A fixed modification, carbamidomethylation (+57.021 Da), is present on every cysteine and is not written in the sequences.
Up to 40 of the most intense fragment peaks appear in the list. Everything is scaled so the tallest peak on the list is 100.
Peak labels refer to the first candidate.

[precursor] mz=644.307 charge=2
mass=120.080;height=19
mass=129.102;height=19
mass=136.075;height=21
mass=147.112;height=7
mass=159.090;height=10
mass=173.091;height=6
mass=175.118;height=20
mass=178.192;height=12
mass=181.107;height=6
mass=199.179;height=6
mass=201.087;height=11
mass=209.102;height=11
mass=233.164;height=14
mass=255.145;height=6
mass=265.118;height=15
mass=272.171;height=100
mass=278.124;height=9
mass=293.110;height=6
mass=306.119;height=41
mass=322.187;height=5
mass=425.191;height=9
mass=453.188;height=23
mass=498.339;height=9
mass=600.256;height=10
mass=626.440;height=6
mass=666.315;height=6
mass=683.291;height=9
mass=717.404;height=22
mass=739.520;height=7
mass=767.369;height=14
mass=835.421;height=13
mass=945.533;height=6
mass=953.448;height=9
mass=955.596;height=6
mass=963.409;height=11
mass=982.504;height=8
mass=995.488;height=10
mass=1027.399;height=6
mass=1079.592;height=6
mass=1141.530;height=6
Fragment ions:
y2	272.17
b3	306.12
b4	453.19
y1	175.12
F immonium	120.08
y7	835.42
b5	600.26
b6-H2O	683.29
a3	278.12
a4	425.19
y8	982.50
y2-NH3	255.15
Candidates, best first:
- AN[Ammonia-loss]HFFTVTDPR, 0.70
Measured neutral mass: 1286.599 Da

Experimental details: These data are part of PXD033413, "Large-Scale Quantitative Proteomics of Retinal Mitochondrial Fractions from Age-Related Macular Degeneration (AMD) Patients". Sample from Homo sapiens. Sample conditions: material: retinal pigment epithelium, organelle-enriched fraction; clinical group: early AMD (Minnesota Grading System stage 2). Proteolysis: trypsin. Instrument for these spectra: Orbitrap Fusion Lumos.